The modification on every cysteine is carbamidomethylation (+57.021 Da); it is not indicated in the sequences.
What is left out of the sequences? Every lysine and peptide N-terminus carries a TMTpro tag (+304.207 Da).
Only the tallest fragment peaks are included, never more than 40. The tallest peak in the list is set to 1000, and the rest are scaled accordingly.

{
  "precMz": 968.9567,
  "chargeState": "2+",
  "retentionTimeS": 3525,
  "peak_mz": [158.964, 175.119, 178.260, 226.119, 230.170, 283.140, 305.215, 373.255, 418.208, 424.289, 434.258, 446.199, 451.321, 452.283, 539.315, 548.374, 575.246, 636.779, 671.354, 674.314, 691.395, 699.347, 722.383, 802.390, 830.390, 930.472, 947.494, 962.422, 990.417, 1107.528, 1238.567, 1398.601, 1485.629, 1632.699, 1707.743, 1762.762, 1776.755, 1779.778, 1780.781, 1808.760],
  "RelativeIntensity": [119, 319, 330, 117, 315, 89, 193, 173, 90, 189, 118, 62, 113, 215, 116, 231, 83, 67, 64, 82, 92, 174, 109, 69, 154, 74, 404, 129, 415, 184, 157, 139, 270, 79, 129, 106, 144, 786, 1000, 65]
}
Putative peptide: FSCMCPQGYEVVR, probability 99%
Mods: only the fixed ones | Elemental formula: C77[13C]7H130N20[15N]2O24S3 | Precursor mass error: +1.2 ppm | Share of listed intensity explained: 50% | Cleavages seen: 8 of 12 | Protein: EGF-containing fibulin-like extracellular matrix protein 1 (Efemp1, Q8BPB5) | Organism: Mus musculus | Measured neutral mass: 1935.899 Da | Residues whose order the peaks leave open: P6-Q7, G8-E10
Fragment matches: 175.119 (y1), 226.119 (int(PQ)), 283.140 (int(PQG)), 305.215 (intact tag), 373.255 (y3), 424.289 (a1), 452.283 (b1), 539.315 (b2), 575.246 (int(PQGYE)), 671.354 (a3), 674.314 (int(PQGYEV)), 699.347 (b3), 722.383 (y6), 802.390 (a4), 830.390 (b4), 930.472 (y8-NH3), 947.494 (y8), 962.422 (a5), 990.417 (b5), 1107.528 (y9), 1238.567 (y10), 1398.601 (y11), 1485.629 (y12)

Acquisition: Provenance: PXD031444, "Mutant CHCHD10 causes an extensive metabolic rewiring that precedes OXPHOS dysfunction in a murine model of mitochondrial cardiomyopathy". The specimen is from Mus musculus. Digestion enzyme: trypsin. The mass spectrometer used was Orbitrap Fusion Lumos, with HCD as the fragmentation method.